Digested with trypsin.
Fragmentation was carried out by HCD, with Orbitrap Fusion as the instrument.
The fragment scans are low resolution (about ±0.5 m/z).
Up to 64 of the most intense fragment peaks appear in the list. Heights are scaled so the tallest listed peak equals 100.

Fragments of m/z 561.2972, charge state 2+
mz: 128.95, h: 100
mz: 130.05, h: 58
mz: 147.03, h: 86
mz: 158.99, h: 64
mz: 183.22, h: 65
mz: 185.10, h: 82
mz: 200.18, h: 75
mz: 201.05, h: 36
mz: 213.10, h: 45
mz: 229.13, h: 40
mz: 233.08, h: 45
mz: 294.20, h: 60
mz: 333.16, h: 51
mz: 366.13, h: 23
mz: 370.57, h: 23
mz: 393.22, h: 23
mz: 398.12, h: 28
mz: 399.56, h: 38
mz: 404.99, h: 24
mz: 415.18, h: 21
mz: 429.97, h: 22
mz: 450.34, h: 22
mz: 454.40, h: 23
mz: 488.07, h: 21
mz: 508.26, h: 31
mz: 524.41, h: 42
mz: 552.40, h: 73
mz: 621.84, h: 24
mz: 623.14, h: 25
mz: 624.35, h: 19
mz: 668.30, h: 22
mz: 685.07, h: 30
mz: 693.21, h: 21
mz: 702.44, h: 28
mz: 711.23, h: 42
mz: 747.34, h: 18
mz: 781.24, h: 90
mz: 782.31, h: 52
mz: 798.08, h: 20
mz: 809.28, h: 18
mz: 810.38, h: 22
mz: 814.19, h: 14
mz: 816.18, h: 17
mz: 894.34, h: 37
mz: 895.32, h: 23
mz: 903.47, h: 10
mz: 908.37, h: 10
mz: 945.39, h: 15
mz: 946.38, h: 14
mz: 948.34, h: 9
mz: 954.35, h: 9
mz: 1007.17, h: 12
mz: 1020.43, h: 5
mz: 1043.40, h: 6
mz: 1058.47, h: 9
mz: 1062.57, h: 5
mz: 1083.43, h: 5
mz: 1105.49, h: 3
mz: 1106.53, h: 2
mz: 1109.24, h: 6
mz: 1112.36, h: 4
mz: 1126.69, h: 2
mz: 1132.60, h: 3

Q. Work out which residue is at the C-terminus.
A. Lysine (K).

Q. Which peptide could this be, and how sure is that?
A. QVISADDVFK [99%]

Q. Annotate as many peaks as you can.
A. 128.95 (y1-H2O), 147.03 (y1), 200.18 (a2), 294.20 (y2), 393.22 (y3), 508.26 (y4), 552.40 (precursor-H2O++), 623.14 (y5), 711.23 (b7-H2O), 781.24 (y7), 782.31 (y7 isotope), 810.38 (b8-H2O), 894.34 (y8), 895.32 (y8 isotope)

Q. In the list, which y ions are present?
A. y1, y2, y3, y4, y5, y7 and y8.

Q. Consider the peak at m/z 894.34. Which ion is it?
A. At m/z 894.34 the ion is y8, which denotes the last 8 residues (ISADDVFK), charge 1+.